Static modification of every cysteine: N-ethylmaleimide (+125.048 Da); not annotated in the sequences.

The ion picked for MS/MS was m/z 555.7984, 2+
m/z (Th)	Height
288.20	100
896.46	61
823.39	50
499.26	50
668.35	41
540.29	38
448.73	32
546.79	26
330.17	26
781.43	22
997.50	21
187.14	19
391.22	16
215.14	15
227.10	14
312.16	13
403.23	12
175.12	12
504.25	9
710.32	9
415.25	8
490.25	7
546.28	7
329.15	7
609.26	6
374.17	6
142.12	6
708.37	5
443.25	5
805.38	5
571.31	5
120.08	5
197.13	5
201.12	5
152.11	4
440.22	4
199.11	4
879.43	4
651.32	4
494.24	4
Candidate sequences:
1) LTDLQHDIR (secure)
Mods: none; Error: -0.6 ppm; Bonds covered: 8 of 8; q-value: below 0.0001; Species: Rhodotorula toruloides; Observed mass: 1109.582 Da; Cleavage: one end was not made by the enzyme; Residues whose order the peaks leave open: none
Fragment assignments: 175.12 [y1+], 187.14 [a2+], 197.13 [b2-H2O+], 215.14 [b2+], 288.20 [y2+], 312.16 [b3-H2O+], 330.17 [b3+], 391.22 [y6++], 403.23 [y3+], 415.25 [a4+], 440.22 [y7-NH3++], 443.25 [b4+], 448.73 [y7++], 490.25 [y8-H2O++], 494.24 [int. DLQH], 499.26 [y8++], 540.29 [y4+], 546.79 [precursor-H2O++], 571.31 [b5+], 651.32 [y5-NH3+], 668.35 [y5+], 708.37 [b6+], 781.43 [y6+], 805.38 [b7-H2O+], 823.39 [b7+], 879.43 [y7-NH3+], 896.46 [y7+], 997.50 [y8+]

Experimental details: Species listed for the study: Yarrowia lipolytica and Rhodotorula toruloides. Conditions of this sample: strain: IFO0880; material: cells; method: label-free data-dependent acquisition, Orbitrap Fusion Lumos. Enzymatic digestion was performed using trypsin. MS/MS fragmentation: HCD.